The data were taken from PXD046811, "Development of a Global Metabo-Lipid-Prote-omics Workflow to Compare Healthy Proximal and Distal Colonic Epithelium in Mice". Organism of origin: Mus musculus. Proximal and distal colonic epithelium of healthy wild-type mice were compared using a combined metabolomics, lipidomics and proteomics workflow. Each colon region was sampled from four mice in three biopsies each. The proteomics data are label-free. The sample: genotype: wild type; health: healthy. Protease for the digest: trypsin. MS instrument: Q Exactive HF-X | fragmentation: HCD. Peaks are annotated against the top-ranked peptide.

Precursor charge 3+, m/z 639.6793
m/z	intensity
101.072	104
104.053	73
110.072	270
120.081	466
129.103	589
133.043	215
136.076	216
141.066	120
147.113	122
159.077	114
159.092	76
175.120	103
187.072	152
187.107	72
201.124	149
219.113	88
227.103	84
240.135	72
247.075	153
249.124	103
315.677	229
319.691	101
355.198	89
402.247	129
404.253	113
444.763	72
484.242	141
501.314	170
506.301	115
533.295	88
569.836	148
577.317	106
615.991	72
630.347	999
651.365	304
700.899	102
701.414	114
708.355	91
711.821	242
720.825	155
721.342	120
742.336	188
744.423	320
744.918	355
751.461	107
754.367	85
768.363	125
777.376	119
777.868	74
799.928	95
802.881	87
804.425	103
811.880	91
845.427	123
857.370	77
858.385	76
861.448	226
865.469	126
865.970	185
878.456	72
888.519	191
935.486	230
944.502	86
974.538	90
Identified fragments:
y1+ +K 147.11
y6+ 888.52
y6++ 444.76
y7++ +I 501.31
y8++ +H 569.84
y9++ +Y 651.37
y10++ +V 700.90
y11++ +S 744.42
y1-H2O+ 129.10
y12-NH3++ 799.93
imm Q 101.07
imm H 110.07
imm F 120.08
imm Y 136.08
imm W 159.09
y11++ M+1 744.92
Call: FPGQSVYHIKWIQWK
Assignment confidence: highly likely, 90%
Modified residues: none
Chemical formula: C95H133N23O20
Matched intensity: 35%
Backbone bonds with an ion: 7 of 14
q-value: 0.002
From protein: Ubiquitin carboxyl-terminal hydrolase MINDY-2 (Mindy2, Q6PDI6)
Location: 215-229
Organism: Mus musculus
Order not shown by the fragments: F1-Q4, K10-W14